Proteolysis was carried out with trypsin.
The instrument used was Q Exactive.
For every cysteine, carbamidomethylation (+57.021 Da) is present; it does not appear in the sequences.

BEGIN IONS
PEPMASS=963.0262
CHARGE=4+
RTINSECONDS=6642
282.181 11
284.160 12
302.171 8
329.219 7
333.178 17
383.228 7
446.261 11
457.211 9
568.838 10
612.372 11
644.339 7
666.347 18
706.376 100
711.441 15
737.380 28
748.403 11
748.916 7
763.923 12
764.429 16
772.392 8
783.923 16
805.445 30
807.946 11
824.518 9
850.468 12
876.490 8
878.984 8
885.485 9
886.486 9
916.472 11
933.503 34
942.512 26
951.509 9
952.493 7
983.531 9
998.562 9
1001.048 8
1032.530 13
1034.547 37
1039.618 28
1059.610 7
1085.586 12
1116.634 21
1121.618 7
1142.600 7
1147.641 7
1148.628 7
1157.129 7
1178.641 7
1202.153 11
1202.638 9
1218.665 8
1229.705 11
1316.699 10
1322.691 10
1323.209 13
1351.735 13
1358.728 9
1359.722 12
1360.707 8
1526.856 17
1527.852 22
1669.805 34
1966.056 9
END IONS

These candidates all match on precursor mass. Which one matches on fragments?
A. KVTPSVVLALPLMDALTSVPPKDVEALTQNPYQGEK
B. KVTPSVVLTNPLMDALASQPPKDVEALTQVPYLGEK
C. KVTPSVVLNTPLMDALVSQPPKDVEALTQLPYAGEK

B, sequence KVTPSVVLTNPLMDALASQPPKDVEALTQVPYLGEK.

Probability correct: 99%
Ions assigned: int(PSV) at 284.160 | b3 at 329.219 | y3 at 333.178 | int(PSVV) at 383.228 | y4 at 446.261 | int(PLMD) at 457.211 | b11^2 at 568.838 | b6 at 612.372 | int(PPKDVE) at 666.347 | y6 at 706.376 | b7 at 711.441 | b14^2 at 748.403 | y14-H2O^2 at 772.392 | b15^2 at 783.923 | y7 at 805.445 | b8 at 824.518 | y16-NH3^2 at 885.485 | y8-NH3 at 916.472 | y8 at 933.503 | y17^2 at 942.512 | b19^2 at 983.531 | y9 at 1034.547 | b10 at 1039.618 | y20^2 at 1085.586 | y10 at 1147.641 | b23^2 at 1202.153 | y11 at 1218.665 | b26^2 at 1351.735 | b19 at 1966.056
Likely also present: IKAMEAAGILMAASPAELGTTLQEALKR [z=3] - b6 at 644.339 | y9 at 1059.610 | y10 at 1116.634 | y14 at 1526.856